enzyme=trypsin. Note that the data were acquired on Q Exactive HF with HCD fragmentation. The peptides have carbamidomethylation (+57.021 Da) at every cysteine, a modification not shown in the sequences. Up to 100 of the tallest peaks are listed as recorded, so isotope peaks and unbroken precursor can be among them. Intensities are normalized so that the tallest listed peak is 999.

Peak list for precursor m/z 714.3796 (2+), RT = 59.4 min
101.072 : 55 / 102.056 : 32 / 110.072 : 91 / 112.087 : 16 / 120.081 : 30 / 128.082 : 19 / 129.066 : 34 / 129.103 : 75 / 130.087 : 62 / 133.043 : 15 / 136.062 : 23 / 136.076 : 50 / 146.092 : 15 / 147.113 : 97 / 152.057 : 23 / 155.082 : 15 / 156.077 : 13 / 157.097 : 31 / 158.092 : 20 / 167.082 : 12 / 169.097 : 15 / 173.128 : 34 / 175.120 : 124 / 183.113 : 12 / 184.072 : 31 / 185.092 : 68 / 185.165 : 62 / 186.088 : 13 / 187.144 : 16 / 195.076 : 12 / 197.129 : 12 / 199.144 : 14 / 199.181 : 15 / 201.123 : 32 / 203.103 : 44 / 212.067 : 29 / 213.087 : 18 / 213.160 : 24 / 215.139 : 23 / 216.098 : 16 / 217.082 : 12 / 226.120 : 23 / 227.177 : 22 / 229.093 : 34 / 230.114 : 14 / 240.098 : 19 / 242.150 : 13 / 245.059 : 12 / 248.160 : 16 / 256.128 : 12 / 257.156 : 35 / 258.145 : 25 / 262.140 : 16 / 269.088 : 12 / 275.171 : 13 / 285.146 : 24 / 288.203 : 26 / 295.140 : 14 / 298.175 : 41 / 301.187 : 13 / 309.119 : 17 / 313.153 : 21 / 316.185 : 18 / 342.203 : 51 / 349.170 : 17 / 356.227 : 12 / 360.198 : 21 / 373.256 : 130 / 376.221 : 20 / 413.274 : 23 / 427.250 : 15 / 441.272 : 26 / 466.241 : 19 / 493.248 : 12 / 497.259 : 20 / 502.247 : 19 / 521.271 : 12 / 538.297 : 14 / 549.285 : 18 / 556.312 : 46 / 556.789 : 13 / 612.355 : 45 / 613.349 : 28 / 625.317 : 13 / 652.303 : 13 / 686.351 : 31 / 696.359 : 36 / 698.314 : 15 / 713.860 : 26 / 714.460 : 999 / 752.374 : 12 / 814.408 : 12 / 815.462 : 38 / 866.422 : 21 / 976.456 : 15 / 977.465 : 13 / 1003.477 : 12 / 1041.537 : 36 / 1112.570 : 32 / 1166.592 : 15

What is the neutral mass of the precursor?
Neutral mass = 2 × (m/z − 1.00728) = 1426.745 Da.

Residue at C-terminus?
Lysine (K).

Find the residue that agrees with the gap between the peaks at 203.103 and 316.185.
Difference 113.082, in line with leucine or isoleucine (L/I) (residue mass 113.084).

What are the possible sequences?
TTLAGANIHSISDK
Confidence in the match: 0.99

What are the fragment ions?
147.113 (y_1); 262.140 (y_2); 349.170 (y_3); 549.285 (y_5); 686.351 (y_6); 1041.537 (y_10); 521.271 (y_10++); 1112.570 (y_11); 556.789 (y_11++); 203.103 (b_2); 316.185 (b_3); 129.103 (y_1-H2O); 130.087 (y_1-NH3); 185.092 (b_2-H2O); 298.175 (b_3-H2O); 242.150 (int LAG); 110.072 (Imm-H)

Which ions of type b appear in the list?
b2 and b3.